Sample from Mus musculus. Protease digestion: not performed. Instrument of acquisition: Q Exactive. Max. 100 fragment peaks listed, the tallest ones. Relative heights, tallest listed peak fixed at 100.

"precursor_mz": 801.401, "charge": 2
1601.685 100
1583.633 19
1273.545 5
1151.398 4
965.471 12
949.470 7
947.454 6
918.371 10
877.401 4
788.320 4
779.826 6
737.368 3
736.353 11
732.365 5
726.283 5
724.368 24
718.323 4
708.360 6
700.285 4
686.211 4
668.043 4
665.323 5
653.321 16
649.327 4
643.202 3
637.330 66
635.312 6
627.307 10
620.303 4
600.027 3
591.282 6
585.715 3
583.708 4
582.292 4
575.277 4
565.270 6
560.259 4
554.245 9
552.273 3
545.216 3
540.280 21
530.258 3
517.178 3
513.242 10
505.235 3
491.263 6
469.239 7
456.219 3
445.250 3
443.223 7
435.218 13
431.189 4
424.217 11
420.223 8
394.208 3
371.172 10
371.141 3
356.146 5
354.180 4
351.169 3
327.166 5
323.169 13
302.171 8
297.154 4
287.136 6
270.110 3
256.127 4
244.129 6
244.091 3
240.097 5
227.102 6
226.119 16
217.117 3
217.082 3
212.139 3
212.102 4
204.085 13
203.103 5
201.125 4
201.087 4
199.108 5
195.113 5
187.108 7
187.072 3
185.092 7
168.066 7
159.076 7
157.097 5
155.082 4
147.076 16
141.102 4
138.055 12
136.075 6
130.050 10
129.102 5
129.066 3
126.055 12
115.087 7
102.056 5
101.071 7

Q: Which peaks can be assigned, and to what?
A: y1 +Q 147.076 | y4 +PQA 443.223 | y5 +P 540.280 | y6 +P 637.330 | y7 +A 708.360 | y10 +PGS 949.470 | b2 +SA 159.076 | b4 +AP 327.166 | b5 +P 424.217 | b6 +Q 552.273 | b7 +T 653.321 | b11 965.471 | y1-H2O 129.066 | y1-NH3 130.050 | y2-NH3 201.087 | y6-NH3 620.303 | b3-H2O 212.102 | b7-H2O 635.312 | b8-H2O 732.365 | b10-NH3 877.401 | b11-H2O 947.454 | int. TPG 256.127 | int. PQA 297.154 | int. PPQ 323.169 | int. APPQ 394.208 | int. PPPQ 420.223 | int. PPPQA 491.263 | imm Q 101.071

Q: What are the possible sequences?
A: SAAPPQTPGSAPPPQAQ
Certainty: 99%

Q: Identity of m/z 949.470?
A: Ion: y10. m/z: 949.470. Corresponds to the last 10 residues (PGSAPPPQAQ), charge 1+.

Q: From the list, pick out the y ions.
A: y1, y4, y5, y6, y7 and y10.

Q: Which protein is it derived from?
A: Programmed cell death 6-interacting protein (Pdcd6ip, Q9WU78), residues 784 to 800.